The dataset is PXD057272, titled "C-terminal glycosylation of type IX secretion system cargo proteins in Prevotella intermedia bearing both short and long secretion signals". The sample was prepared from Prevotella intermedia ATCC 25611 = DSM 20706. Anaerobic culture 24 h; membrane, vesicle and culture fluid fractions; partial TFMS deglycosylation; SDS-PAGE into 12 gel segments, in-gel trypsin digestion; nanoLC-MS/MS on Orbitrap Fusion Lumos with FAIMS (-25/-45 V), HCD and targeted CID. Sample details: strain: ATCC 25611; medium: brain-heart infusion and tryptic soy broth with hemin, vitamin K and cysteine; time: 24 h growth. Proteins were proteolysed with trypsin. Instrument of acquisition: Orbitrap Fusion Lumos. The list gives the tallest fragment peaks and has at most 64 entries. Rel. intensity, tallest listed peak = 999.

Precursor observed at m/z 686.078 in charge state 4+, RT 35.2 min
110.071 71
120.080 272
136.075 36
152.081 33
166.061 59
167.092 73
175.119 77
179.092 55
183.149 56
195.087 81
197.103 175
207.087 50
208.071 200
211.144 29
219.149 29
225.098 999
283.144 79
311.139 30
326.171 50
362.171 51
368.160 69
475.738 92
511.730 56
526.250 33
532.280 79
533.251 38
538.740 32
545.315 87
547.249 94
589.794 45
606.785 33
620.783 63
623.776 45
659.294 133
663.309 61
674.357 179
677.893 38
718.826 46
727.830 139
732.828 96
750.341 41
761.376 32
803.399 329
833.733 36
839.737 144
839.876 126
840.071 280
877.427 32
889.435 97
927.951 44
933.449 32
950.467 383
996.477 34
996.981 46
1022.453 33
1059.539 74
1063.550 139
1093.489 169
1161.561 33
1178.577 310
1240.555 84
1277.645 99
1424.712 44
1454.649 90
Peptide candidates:
#1 SHPLDAEHTSNGAFVDLFEENQKR	very high, 99%
Calculated monoisotopic mass: 2740.2841 Da
Peaks accounted for: Imm-H at 110.071 | Imm-F at 120.080 | y1 at 175.119 | int. PL-CO at 183.149 | a2 at 197.103 | b2-H2O at 207.087 | int. PL at 211.144 | b2 at 225.098 | int. PLD at 326.171 | int. FVD at 362.171 | y7(2+) at 475.738 | int. PLDAE at 526.250 | y8(2+) at 532.280 | y4 at 545.315 | y9(2+) at 589.794 | b12(2+) at 623.776 | b13(2+) at 659.294 | int. PLDAEH at 663.309 | y5 at 674.357 | b14(2+) at 732.828 | b7 at 750.341 | y6 at 803.399 | y22(3+) at 839.737 | b16(2+) at 839.876 | y22(3+) M+1 at 840.071 | y15(2+) at 877.427 | y16(2+) at 927.951 | y7-NH3 at 933.449 | y7 at 950.467 | y17(2+) at 996.477 | y17(2+) M+1 at 996.981 | y8 at 1063.550 | y9-NH3 at 1161.561 | y9 at 1178.577 | y10 at 1277.645 | y11 at 1424.712
Probable second peptide in the scan: FYGLGADGTVGANK, charge 2, m/z 685.34; its peaks: b2 at 311.139 | b3 at 368.160 | y8 at 761.376 | y10 at 889.435 | y12 at 1059.539